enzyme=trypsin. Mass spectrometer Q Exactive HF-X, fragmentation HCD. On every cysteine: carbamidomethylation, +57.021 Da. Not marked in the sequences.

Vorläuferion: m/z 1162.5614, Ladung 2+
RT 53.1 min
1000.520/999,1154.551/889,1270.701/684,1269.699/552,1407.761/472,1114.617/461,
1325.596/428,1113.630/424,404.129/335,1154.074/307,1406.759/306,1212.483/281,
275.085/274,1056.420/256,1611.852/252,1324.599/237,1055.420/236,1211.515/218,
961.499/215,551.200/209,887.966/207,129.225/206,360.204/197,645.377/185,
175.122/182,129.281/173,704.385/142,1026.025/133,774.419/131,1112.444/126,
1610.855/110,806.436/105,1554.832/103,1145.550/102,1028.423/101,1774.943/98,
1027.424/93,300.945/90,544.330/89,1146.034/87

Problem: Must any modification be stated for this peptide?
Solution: No modification to report.

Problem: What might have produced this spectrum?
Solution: NCEFYGFHGVLPEETALGQR
P(correct): 99%

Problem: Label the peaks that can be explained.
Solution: y1 (175.122) | b2 (275.085) | y3 (360.204) | b3 (404.129) | y5 (544.330) | b4 (551.200) | y6 (645.377) | y7 (774.419) | y9 (1000.520) | a8 (1027.424) | a8 isotope (1028.423) | b8 (1055.420) | b8 isotope (1056.420) | b9 (1112.444) | b10 (1211.515) | y12 (1269.699) | y12 isotope (1270.701) | b11 (1324.599) | y13 (1406.759) | y13 isotope (1407.761) | y15 (1610.855)